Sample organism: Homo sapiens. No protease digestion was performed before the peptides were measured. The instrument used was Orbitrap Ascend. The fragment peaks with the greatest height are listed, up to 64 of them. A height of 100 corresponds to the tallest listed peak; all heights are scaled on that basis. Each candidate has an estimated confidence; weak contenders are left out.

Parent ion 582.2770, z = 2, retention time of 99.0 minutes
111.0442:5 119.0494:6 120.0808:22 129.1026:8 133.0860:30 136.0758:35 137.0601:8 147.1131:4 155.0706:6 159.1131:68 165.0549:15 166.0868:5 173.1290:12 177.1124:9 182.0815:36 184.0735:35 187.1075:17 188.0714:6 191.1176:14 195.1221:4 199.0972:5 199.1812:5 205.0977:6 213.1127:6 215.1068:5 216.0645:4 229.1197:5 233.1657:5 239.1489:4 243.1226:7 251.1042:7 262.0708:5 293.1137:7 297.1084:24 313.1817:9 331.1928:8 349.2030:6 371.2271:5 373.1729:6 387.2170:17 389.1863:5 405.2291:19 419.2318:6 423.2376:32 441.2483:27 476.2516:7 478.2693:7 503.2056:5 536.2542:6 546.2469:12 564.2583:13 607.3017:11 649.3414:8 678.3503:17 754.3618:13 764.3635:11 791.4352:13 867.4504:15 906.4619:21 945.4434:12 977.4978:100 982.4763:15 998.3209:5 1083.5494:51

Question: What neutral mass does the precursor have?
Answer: A neutral mass of 1162.539 Da follows from (m/z − 1.00728) × 2.

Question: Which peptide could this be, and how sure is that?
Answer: AFKEMFLDY, probability 0.99

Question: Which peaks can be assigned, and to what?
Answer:
182.0815	y1
136.0758	imm(Y)
297.1084	y2
120.0808	imm(F)
982.4763	b8
867.4504	b7
191.1176	a2
754.3618	b6
945.4434	y7
607.3017	b5
476.2516	b4
536.2542	internal-FKEM
389.1863	internal-KEM
Probable second peptide in the scan: SVADLAESIMK [z=2] - y1 147.1131, b2 187.1075, b4 373.1729, y4 478.2693, y6 678.3503, y7 791.4352, y8 906.4619, y9 977.4978